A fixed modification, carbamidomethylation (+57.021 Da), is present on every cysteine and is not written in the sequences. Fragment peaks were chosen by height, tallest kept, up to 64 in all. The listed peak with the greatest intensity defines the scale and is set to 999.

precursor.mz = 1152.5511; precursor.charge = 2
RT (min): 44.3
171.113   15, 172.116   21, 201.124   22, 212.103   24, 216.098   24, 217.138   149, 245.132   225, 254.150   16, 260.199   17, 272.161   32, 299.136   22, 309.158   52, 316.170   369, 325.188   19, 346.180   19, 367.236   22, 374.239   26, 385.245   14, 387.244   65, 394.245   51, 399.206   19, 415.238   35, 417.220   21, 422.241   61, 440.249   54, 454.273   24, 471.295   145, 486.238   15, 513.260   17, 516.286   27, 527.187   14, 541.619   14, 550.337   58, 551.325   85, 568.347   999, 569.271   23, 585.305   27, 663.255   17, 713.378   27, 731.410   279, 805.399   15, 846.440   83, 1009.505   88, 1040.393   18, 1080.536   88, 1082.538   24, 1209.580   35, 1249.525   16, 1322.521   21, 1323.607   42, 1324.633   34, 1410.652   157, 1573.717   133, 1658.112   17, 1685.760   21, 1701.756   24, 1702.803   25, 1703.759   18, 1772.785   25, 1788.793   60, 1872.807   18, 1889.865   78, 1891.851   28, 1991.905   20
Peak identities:
y2 +IK	260.199
y3 +N	374.239
y4 +P	471.295
y5 +P	568.347
y6 +Y	731.410
y7 +D	846.440
y8 +Y	1009.505
y9 +A	1080.536
y10 +E	1209.580
y11 +N	1323.607
y12 +S	1410.652
y13 +Y	1573.717
y14 +Q	1701.756
y15 +S	1788.793
y16 +T	1889.865
b2 +ML	245.132
b3 +A	316.170
b4 +V	415.238
b5 +T	516.286
y4-NH3	454.273
y5-NH3	551.325
y16-NH3	1872.807
b6-H2O	585.305
a2	217.138
a4	387.244
int(AV)	171.113
int(VT)	201.124
int(PN)	212.103
int(SQ)	216.098
int(AVT-H2O)	254.150
int(AVT)	272.161
int(PPN)	309.158
int(PNI)	325.188
int(LAVT)	385.245
int(PPNI)	422.241
Top candidate: MLAVTSQYSNEAYDYPPNIK (confidence 99%)
Formula: C103H154N24O34S
Explained intensity: 84%
Backbone bonds with an ion: 17 of 19
Source protein: BAR domain-containing protein (FUG_LOCUS511941, A0A679NUG2)
Location: 69-88
Species: Gibberella zeae

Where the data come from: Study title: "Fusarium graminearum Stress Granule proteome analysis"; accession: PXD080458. The origin of the sample is Fusarium graminearum. Digestion was done with trypsin. The mass spectrometer was Q Exactive.